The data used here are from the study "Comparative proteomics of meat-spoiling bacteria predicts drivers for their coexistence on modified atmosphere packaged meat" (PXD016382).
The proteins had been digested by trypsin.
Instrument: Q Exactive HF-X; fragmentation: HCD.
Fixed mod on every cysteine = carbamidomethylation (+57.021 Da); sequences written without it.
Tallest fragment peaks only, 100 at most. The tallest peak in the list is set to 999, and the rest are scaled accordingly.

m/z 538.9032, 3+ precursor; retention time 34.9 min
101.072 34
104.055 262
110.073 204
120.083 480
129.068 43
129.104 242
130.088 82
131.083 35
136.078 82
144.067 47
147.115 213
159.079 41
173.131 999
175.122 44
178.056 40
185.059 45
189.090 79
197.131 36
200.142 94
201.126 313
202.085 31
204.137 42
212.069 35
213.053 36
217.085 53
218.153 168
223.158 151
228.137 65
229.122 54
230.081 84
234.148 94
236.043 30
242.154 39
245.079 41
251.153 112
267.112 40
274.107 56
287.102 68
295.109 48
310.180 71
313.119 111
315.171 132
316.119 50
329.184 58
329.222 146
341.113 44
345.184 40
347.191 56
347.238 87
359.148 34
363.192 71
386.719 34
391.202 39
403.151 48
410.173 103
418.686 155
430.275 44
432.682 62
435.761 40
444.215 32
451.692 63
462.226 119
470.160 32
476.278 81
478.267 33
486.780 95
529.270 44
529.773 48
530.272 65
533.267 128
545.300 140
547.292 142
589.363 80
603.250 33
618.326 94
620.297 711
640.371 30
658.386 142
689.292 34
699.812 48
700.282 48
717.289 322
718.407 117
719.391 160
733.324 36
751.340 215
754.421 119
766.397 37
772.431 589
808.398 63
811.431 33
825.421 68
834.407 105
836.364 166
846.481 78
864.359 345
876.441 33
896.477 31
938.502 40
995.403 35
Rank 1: DTDRDNFMSADEAK
Est. probability: 0.99
Molecular formula: C64H99N19O28S; Monoisotopic mass: 1613.6628 Da; Precursor mass error: +15.5 ppm; Backbone bonds with an ion: 9 of 13; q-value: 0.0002; Source protein: ATP-dependent Clp protease proteolytic subunit (clpP, A0AAW9JQK9); Residues: 168-181; Observed mass: 1613.688 Da; Order not fixed by the main ion series: D1-T2, D3-D5, D11-E12
Explained peaks:
- 620.297: y6+
- 120.083: imm. F
- 864.359: b7+
- 717.289: b6+
- 201.126: y2-NH3+
- 104.055: imm. M
- 129.104: y1-H2O+
- 751.340: y7+
- 147.115: y1+
- 218.153: y2+
- 836.364: a7+
- 533.267: y5+
- 462.226: y4+
- 200.142: y2-H2O+
- 130.088: y1-NH3+
- 189.090: a2+
- 432.682: b7++
- 329.184: y3-H2O+
- 274.107: internal SAD
- 217.085: b2+
- 316.119: internal ADE
- 403.151: internal SADE
- 699.812: y12++
- 733.324: y7-H2O+
- 995.403: b8+
- 359.148: b6++
- 689.292: a6+
- 603.250: b5+
- 444.215: y4-H2O+
Looks chimeric with: GALDTAGVTDR/2 at m/z 538.28, with b2+ 129.068, y1+ 175.122, b3+ 242.154, y3+ 391.202, b6+ 529.270, y5+ 547.292, y6+ 618.326, y8+ 834.407